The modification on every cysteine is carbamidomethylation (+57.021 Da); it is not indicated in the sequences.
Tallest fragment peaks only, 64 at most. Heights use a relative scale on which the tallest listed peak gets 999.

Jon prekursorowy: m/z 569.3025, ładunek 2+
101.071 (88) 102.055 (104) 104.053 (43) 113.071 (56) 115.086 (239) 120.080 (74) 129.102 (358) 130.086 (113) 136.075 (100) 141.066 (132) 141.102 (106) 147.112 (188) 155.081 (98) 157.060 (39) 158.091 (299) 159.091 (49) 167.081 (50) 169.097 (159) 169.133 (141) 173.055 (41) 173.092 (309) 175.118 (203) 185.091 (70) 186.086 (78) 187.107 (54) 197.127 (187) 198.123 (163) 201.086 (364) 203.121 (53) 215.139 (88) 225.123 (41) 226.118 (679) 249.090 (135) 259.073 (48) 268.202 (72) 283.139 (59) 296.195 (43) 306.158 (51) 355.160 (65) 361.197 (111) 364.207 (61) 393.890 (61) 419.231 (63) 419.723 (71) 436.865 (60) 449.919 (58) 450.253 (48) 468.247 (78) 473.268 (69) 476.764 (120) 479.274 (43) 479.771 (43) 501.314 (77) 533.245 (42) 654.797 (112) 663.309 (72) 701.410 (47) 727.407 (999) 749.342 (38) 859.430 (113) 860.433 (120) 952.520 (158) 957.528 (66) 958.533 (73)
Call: NAPQPENVLR (very high, 98%)
Monoisotopic mass: 1136.5938 Da | Error: -3.0 ppm | Matched intensity: 31% | Source protein: Leucine-rich repeat-containing protein DDB_G0290503 isoform X1 (LOC106569441, A0ABM3CUI0) | Species: Salmo salar | Termini: one end was not made by the enzyme | Order not shown by the fragments: N1-A2, P5-E6, N7-L9
Annotated peaks:
101.071 imm. Q
102.055 imm. E
158.091 a2
175.118 y1
186.086 b2
283.139 b3
355.160 QPE internal
364.207 y6(2+)
419.231 y7-H2O(2+)
419.723 y7-NH3(2+)
468.247 y8-NH3(2+)
476.764 y8(2+)
501.314 y4
727.407 y6
952.520 y8

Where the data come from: Origin (species): Salmo salar. Conditions of this sample: material: blood serum. Digest: trypsin. For these measurements the instrument was Q Exactive and fragmentation was done by HCD.